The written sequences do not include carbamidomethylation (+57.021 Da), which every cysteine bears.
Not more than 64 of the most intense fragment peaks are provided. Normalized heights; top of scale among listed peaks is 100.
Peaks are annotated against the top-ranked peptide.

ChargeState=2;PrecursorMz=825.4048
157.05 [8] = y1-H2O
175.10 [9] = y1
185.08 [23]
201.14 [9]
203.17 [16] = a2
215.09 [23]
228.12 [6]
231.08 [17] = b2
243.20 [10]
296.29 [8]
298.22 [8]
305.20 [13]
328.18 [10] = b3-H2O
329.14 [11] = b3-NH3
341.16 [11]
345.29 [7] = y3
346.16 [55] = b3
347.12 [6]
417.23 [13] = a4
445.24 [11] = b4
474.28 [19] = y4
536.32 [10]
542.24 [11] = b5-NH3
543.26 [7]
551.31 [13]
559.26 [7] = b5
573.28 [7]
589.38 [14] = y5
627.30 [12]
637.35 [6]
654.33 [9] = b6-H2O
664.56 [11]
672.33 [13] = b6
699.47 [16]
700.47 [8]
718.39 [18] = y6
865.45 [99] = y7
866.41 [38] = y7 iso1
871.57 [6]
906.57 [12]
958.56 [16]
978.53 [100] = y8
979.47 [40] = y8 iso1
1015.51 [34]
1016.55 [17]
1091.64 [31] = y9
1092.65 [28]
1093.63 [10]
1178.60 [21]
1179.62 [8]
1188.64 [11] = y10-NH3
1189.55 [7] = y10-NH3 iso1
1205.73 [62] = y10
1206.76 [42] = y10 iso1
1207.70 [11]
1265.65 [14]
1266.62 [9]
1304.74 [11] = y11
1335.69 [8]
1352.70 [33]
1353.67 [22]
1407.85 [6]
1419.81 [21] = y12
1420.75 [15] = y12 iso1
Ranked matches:
1. TEDVNLIFEDEAVR (confident, 99%)
PTMs: none
Theoretical neutral mass: 1648.7944 Da
Precursor error: +0.4 ppm
Share of listed intensity explained: 61%
Bonds covered: 11 of 13
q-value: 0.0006
Measured neutral mass: 1648.795 Da
Order not fixed by the main ion series: T1-E2, A12-V13

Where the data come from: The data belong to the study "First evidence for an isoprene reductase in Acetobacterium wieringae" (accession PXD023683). Conditions of this sample: organism: enrichment culture (Acetobacterium wieringae and Comamonas sp.); material: cells; medium: H2/bicarbonate minimal medium; treatment: isoprene; time: 10 days. enzyme=trypsin. Fragmentation: HCD; instrument: Orbitrap Fusion Lumos. Fragment tolerance: 0.5 m/z.